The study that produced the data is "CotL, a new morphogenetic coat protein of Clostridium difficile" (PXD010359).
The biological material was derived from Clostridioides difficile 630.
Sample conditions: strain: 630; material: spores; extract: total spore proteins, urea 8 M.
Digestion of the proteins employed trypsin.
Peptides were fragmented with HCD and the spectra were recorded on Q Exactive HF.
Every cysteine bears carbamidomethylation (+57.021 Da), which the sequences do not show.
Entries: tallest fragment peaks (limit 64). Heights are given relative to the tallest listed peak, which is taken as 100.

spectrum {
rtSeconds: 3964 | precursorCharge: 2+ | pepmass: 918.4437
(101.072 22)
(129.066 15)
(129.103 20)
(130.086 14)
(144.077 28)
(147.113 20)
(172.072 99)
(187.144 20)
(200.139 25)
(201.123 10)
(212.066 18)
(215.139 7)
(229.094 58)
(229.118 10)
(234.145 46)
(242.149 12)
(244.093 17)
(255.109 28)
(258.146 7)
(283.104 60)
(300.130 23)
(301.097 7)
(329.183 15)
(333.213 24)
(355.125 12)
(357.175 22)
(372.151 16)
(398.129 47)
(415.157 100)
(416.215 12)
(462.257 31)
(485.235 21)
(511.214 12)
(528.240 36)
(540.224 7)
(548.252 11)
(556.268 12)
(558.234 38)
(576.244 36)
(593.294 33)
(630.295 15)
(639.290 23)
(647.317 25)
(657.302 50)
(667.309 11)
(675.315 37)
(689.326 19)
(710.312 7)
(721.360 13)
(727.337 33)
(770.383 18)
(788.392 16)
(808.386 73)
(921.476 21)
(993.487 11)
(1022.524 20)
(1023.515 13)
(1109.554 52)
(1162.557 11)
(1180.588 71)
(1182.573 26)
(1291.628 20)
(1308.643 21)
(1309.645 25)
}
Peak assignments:
101.072,immonium Q
129.066,internal GA
129.103,y1-H2O+
130.086,y1-NH3+
144.077,a1+
147.113,y1+
172.072,b1+
187.144,internal TI-CO
201.123,internal IS
212.066,b2-NH3+
215.139,internal TI
229.094,b2+
229.118,internal DL
234.145,y2+
242.149,internal LQ
244.093,internal GAD
283.104,b3-NH3+
300.130,b3+
329.183,internal ISQ
333.213,y3+
357.175,internal DLQ
398.129,b4-NH3+
415.157,b4+
462.257,y4+
511.214,b5-NH3+
528.240,b5+
593.294,y5+
710.312,b7-NH3+
721.360,y6+
727.337,b7+
808.386,y7+
921.476,y8+
1022.524,y9+
1109.554,y10+
1180.588,y11+
1291.628,y12-NH3+
1308.643,y12+
1309.645,y12+ isotope
Call: (carb)-QGADLQASTISQMEVSK
Certainty: 85%
Next best: none found
Modifications: carbamylation on the N-terminus
Molecular formula: C74H126N22O30S
Calculated monoisotopic mass: 1834.8731 Da
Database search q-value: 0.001
Protein match: Aminotransferase (CD630_36640, Q181R8)
Organism: Clostridioides difficile
Precursor neutral mass: 1834.873 Da
Order not shown by the fragments: none